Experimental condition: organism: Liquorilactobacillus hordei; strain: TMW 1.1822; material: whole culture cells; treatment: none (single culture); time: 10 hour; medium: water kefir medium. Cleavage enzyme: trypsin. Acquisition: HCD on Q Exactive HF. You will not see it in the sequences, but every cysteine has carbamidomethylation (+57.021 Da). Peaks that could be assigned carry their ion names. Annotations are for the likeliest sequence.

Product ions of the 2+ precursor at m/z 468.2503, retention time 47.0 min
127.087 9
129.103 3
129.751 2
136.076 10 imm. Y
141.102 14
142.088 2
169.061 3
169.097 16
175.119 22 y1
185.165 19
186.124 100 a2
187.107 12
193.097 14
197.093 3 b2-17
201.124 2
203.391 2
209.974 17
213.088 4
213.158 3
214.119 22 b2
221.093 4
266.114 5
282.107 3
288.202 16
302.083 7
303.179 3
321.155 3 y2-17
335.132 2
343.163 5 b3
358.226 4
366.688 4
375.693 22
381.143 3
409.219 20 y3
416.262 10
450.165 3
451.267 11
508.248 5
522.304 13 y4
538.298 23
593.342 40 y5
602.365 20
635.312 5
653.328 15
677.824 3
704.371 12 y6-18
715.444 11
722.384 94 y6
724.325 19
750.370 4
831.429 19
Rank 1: NVEAIAYR
Certainty: 99%
Modifications: none
Monoisotopic mass: 934.4872 Da
Mass error: -1.3 ppm
Matched intensity: 50%
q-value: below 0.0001
Organism: Liquorilactobacillus hordei
Observed mass: 934.486 Da
Residues the ladder does not order: N1-V2, A6-Y7